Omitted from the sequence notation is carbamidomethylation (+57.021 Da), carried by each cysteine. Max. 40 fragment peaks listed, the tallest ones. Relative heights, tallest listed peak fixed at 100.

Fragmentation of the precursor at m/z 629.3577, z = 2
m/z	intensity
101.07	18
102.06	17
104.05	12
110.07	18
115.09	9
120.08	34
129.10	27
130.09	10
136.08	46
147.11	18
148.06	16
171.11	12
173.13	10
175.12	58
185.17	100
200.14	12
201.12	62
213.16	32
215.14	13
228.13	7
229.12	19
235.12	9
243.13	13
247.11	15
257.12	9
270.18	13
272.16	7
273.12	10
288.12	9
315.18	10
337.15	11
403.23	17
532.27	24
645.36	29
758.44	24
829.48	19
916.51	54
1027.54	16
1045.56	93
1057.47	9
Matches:
1. VIESALLEIDR	0.99
Formula: C55H96N14O19 | Monoisotopic mass: 1256.6976 Da | Precursor mass error: +2.6 ppm | Matched intensity: 64% | Bonds covered: 8 of 10 | Source protein: ABC transmembrane type-1 domain-containing protein (HMPREF9195_00533, A0AA87NNX6) | Measured neutral mass: 1256.701 Da
Matched peaks:
102.06	immonium E
175.12	y1
185.17	a2
201.12	int. ID-28
213.16	b2
215.14	int. IE-28
229.12	int. ID
243.13	int. IE
272.16	int. SAL
273.12	y2-17
288.12	int. ESA
403.23	y3
532.27	y4
645.36	y5
758.44	y6
829.48	y7
916.51	y8
1045.56	y9

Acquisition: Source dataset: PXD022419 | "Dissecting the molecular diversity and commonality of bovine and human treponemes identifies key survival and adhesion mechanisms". Recorded for this sample: material: cell pellet. Digestion: trypsin. MS/MS acquired on Q Exactive.